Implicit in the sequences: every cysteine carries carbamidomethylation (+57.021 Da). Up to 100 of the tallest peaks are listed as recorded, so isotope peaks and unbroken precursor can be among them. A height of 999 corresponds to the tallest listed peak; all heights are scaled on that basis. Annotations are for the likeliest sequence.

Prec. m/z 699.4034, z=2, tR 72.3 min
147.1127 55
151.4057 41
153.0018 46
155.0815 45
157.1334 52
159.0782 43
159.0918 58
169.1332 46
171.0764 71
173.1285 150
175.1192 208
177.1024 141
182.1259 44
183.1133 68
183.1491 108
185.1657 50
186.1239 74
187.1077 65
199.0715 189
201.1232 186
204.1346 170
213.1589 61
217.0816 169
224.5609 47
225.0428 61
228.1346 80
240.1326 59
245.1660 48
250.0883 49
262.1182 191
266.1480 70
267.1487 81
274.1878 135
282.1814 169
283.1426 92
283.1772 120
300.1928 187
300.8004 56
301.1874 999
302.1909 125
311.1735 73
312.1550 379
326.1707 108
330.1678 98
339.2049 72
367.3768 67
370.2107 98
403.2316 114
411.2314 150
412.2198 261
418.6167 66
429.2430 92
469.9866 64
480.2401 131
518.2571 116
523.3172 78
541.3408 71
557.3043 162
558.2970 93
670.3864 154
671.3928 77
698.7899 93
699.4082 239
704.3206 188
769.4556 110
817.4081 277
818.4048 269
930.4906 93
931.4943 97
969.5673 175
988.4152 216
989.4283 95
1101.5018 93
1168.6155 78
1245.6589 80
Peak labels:
m/z 147.1127: y1
m/z 186.1239: y2-18
m/z 187.1077: y2-17
m/z 199.0715: b2-18
m/z 204.1346: y2
m/z 217.0816: b2
m/z 282.1814: internal SIV-18
m/z 283.1426: internal QPG
m/z 283.1772: y3-18
m/z 300.1928: internal SIV
m/z 301.1874: y3
m/z 302.1909: y3 M+1
m/z 312.1550: b3-18
m/z 330.1678: b3
m/z 370.2107: internal LGAQ
m/z 412.2198: y4-17
m/z 557.3043: y6
m/z 670.3864: y7
m/z 671.3928: y7 M+1
m/z 699.4082: parent^2
m/z 769.4556: y8
m/z 969.5673: b10
Call: ESIVSLVLGAQPGK (confident)
Theoretical neutral mass: 1396.7926 Da; Share of listed intensity explained: 45%; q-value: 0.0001; From protein: Pre-rRNA-processing protein PNO1 (MMYC01_202212, A0A175WDM8); Measured neutral mass: 1396.792 Da

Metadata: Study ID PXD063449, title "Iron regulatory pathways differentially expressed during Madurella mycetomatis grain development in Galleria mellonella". The biological source of the sample is Madurella mycetomatis. Conditions of this sample: strain: MM55; material: mycelia; treatment: iron limitation; time: 7 days; medium: iron-deplete yeast nitrogen base with glucose and glutamine, pH 6.5; extract: SDS lysate, FASP tryptic digest. Enzyme used for proteolysis: trypsin. Fragmentation was carried out by HCD, with Q Exactive as the instrument.